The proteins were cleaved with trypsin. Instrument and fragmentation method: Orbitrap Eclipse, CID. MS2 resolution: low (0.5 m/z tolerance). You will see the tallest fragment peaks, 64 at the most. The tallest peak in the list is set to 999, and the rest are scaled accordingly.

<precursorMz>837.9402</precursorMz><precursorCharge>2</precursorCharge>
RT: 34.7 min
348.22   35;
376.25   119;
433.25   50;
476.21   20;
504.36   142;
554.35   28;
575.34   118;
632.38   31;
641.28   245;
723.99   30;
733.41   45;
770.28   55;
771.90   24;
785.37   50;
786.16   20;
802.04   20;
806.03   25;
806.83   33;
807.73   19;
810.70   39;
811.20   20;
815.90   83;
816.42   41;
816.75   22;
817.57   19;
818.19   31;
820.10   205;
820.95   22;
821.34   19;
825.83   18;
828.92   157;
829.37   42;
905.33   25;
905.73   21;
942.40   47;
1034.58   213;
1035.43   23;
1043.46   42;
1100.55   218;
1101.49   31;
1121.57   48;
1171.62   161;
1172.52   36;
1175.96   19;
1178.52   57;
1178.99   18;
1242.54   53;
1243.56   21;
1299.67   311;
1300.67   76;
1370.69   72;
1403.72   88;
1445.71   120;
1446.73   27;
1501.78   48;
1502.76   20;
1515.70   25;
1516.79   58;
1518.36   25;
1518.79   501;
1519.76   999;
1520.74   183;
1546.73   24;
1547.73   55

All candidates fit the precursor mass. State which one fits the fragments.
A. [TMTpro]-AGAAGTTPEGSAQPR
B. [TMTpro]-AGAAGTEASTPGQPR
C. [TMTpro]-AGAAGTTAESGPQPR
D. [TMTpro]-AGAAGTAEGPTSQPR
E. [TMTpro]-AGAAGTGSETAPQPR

C.

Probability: 99%
What each peak is:
348.22 → a1
376.25 → b1
433.25 → b2
504.36 → b3
554.35 → y5
575.34 → b4
632.38 → b5
641.28 → y6
733.41 → b6
770.28 → y7
816.42 → b7-H2O
828.92 → p-H2O++
942.40 → y9
1034.58 → b9
1035.43 → b9 isotope
1043.46 → y10
1100.55 → y11
1101.49 → y11 isotope
1121.57 → b10
1171.62 → y12
1172.52 → y12 isotope
1178.52 → b11
1242.54 → y13
1243.56 → y13 isotope
1299.67 → y14
1300.67 → y14 isotope
1403.72 → b13